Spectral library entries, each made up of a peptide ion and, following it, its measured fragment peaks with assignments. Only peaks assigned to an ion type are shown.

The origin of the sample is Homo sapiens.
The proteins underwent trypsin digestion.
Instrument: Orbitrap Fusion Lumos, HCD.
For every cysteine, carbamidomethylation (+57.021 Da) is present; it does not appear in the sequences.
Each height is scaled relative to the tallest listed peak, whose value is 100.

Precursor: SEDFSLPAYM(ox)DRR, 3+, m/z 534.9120
m/z:136.075 relInt:9 ann:imm. Y; m/z:173.127 relInt:6 ann:int SL-CO; m/z:175.118 relInt:6 ann:y1; m/z:189.085 relInt:53 ann:a2; m/z:199.070 relInt:4 ann:b2-H2O;
m/z:201.122 relInt:9 ann:int SL; m/z:217.080 relInt:44 ann:b2; m/z:235.106 relInt:7 ann:int FS; m/z:331.218 relInt:17 ann:y2; m/z:332.107 relInt:25 ann:b3;
m/z:350.133 relInt:4 ann:int DFS; m/z:430.719 relInt:7 ann:y7-CH4SO++; m/z:462.719 relInt:26 ann:y7++; m/z:519.261 relInt:12 ann:y8++; m/z:530.776 relInt:13 ann:y9-CH4SO++;
m/z:562.776 relInt:41 ann:y9++; m/z:594.218 relInt:7 ann:int PAYM(ox)D; m/z:604.310 relInt:25 ann:y10-CH4SO++; m/z:627.301 relInt:4 ann:y10-H2O++; m/z:636.310 relInt:39 ann:y10++;
m/z:661.824 relInt:46 ann:y11-CH4SO++; m/z:684.819 relInt:9 ann:y11-H2O++; m/z:693.823 relInt:100 ann:y11++; m/z:758.342 relInt:5 ann:y12++; m/z:907.400 relInt:4 ann:y7-NH3
Estimated confidence: 99%